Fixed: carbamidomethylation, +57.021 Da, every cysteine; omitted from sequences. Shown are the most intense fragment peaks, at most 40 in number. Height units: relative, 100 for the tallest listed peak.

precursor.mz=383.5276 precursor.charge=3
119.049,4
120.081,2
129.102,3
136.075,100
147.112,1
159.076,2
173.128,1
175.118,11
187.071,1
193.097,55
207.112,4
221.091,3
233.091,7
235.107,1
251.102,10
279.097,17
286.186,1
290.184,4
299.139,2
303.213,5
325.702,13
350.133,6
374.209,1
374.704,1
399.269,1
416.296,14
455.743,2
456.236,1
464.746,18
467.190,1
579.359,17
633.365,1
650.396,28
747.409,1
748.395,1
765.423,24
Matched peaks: y1 at 175.118, y2 at 303.213, y3 at 416.296, y4 at 579.359, y4 2+ at 290.184, y5 at 650.396, y5 2+ at 325.702, y6 at 765.423, y7 2+ at 464.746, b2 at 221.091, y2-NH3 at 286.186, y3-NH3 at 399.269, y5-NH3 at 633.365, y6-H2O at 747.409, y6-NH3 at 748.395, y6-H2O 2+ at 374.209, y6-NH3 2+ at 374.704, y7-H2O 2+ at 455.743, y7-NH3 2+ at 456.236, a2 at 193.097, int. DA-CO at 159.076, int. DA at 187.071, int. AY-CO at 207.112, int. AY at 235.107, int. YD-CO at 251.102, int. YD at 279.097, int. YDA at 350.133, imm Y at 136.075
Sequences that fit:
1. GYYDAYLKR (99%)
Formula: C54H77N13O15; Monoisotopic mass: 1147.5662 Da; Intensity explained: 94%; Bond coverage: 7 of 8; Source protein: 5-formyltetrahydrofolate cyclo-ligase (MTHFS, P49914); Organism: Homo sapiens; Precursor neutral mass: 1147.561 Da

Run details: The specimen is from Homo sapiens. Digestion: trypsin. The data were collected using HCD fragmentation.